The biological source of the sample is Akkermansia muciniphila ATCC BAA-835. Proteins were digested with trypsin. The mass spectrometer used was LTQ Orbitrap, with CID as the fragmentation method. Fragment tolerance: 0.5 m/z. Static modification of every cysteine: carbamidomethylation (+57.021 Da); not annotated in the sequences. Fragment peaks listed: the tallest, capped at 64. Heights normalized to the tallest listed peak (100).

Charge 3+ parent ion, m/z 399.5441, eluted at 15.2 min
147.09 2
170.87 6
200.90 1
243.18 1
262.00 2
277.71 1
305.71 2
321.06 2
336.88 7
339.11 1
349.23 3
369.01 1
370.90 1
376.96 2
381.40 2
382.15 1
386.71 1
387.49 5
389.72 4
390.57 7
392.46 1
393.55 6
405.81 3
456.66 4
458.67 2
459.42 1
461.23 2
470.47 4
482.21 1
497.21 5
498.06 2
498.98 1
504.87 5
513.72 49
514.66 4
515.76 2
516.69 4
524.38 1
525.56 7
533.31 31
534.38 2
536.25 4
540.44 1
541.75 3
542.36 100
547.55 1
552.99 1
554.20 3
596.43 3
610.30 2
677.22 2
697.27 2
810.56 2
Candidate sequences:
1) LGSELSGYKDK 99%
PTMs: none; Theoretical neutral mass: 1195.6085 Da; Error: +1.7 ppm; Explained intensity: 63%; Source protein: Alpha-N-acetylglucosaminidase (Amuc_1220, B2URG0); Protein positions: 408-418; Organism: Akkermansia muciniphila; Observed mass: 1195.610 Da
Annotated peaks: 349.23 is y6++; 405.81 is y7++; 470.47 is y8++; 513.72 is y9++; 533.31 is y10-H2O++; 536.25 is y4-NH3; 542.36 is y10++; 610.30 is y5; 697.27 is y6